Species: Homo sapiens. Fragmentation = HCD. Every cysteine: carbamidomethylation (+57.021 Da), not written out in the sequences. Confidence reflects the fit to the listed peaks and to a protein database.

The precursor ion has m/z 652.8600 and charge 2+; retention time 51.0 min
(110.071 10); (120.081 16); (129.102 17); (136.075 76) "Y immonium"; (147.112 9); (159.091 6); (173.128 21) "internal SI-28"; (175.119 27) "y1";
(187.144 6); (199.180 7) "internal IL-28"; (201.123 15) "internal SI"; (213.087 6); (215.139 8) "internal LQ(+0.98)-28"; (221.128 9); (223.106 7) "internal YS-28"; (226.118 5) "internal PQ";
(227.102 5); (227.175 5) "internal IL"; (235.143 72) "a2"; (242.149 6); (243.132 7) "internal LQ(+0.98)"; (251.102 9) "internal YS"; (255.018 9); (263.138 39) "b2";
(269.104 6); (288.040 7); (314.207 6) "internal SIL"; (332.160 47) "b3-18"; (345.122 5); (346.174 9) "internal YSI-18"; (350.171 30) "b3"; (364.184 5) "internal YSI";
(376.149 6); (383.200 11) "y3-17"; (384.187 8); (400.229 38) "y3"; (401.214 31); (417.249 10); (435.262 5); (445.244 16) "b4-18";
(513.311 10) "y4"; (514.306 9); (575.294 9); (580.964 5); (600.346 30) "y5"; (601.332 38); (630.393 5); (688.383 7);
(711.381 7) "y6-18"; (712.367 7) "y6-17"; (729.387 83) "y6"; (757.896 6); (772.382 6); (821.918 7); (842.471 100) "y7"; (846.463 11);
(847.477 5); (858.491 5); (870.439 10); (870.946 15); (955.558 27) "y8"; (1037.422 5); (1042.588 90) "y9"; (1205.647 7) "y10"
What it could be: {"VYSILQ(+0.98)SIPQR": "low, 50%", "VYSILQSIPQ(+0.98)R": "low, 45%"}
Protein match: Exostosin-2 (EXT2, Q93063)
Protein positions: 373-383
Species: Homo sapiens
Precursor neutral mass: 1303.705 Da